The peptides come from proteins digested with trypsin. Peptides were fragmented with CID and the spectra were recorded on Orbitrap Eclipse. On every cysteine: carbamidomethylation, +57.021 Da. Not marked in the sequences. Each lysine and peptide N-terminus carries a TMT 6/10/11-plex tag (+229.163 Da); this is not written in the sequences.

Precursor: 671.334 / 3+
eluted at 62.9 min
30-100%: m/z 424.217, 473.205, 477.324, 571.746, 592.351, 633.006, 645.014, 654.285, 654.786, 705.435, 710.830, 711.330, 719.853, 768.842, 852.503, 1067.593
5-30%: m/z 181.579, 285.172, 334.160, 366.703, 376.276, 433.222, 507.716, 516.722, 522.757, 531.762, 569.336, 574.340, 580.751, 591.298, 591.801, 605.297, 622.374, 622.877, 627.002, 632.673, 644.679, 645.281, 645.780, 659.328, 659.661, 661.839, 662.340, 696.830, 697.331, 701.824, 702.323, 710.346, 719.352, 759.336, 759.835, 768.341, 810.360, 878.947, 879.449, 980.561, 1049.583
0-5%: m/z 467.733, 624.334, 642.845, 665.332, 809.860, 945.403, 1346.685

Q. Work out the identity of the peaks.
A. y1 +K at 376.276, y2 +T at 477.324, y3 +D at 592.351, y4 +I at 705.435, y5 +F at 852.503, y6 +Q at 980.561, y7 +S at 1067.593, b3^2 +NRS(+79.97) at 334.160, b5 +YD at 945.403, b5^2 at 473.205, b6^2 +S at 516.722, b7^2 +Q at 580.751, b8^2 +F at 654.285, b9^2 +I at 710.830, b10^2 +D at 768.341, y3-18 at 574.340, y7-18 at 1049.583, b3-98 at 569.336, b3-98^2 at 285.172, b4-98^2 at 366.703, b5-98^2 at 424.217, b6-98^2 at 467.733, b6-18^2 at 507.716, b7-98^2 at 531.762, b7-18^2 at 571.746, b8-98^2 at 605.297, b8-18^2 at 645.281, b9-98^2 at 661.839, b9-18^2 at 701.824, b10-98^2 at 719.352, b10-18^2 at 759.336, b11-18^2 at 809.860, precursor-18^3 at 665.332, b8-18^2 M+1 at 645.780, b8^2 M+1 at 654.786, b9-98^2 M+1 at 662.340, b9-18^2 M+1 at 702.323, b9^2 M+1 at 711.330, b10-98^2 M+1 at 719.853, b10-18^2 M+1 at 759.835, b10^2 M+1 at 768.842, b11-18^2 M+1 at 810.360

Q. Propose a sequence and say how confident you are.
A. NRS(+79.97)YDSQFIDTK
Probability correct: 99%

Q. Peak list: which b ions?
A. b3, b5, b6, b7, b8, b9 and b10.